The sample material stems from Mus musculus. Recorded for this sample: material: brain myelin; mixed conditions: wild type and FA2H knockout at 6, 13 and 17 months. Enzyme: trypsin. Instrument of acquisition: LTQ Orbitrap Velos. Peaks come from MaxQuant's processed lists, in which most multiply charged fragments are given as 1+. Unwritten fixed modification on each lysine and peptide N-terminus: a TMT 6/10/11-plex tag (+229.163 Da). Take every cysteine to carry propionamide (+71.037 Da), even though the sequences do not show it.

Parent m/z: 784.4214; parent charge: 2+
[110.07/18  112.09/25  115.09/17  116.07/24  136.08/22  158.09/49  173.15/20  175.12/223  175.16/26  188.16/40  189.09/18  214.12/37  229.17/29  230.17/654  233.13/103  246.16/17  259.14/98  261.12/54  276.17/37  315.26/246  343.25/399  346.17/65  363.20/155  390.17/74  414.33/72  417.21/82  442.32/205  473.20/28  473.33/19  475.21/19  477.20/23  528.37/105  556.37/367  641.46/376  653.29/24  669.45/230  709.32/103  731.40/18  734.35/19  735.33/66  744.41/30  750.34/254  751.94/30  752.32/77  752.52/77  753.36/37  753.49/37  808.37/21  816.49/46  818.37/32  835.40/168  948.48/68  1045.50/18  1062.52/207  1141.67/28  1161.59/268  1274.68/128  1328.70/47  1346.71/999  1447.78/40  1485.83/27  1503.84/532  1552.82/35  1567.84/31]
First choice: LVNIM(+15.99)PYESTR (very strong)
Elemental formula: C66[13C]4H115N16[15N]O21S
Calculated monoisotopic mass: 1566.8279 Da
Mass error: +0.2 ppm
Intensity explained: 60%
Backbone bonds with an ion: 8 of 10
Source protein: Receptor-type tyrosine-protein phosphatase delta (Ptprd, Q64487)
Residues: 1675-1685
Peaks accounted for:
- y1, 175.12
- y2, 276.17
- y3, 363.20
- b1, 343.25
- b2, 442.32
- b3, 556.37
- b4, 669.45
- b5, 816.49
- y1-NH3, 158.09
- y2-NH3, 259.14
- y3-NH3, 346.17
- y4-NH3, 475.21
- y6-H2O, 734.35
- y6-NH3, 735.33
- y7-CH4SO, 835.40
- y8-CH4SO, 948.48
- y9-CH4SO, 1062.52
- y10-CH4SO, 1161.59
- b9-H2O, 1274.68
- a1, 315.26
- a2, 414.33
- a3, 528.37
- a4, 641.46
- precursor, 1567.84
- internal PYE, 390.17
- internal PYES, 477.20
- Imm-R-NH3, 112.09
- Imm-Y, 136.08
- cleaved tag, 230.17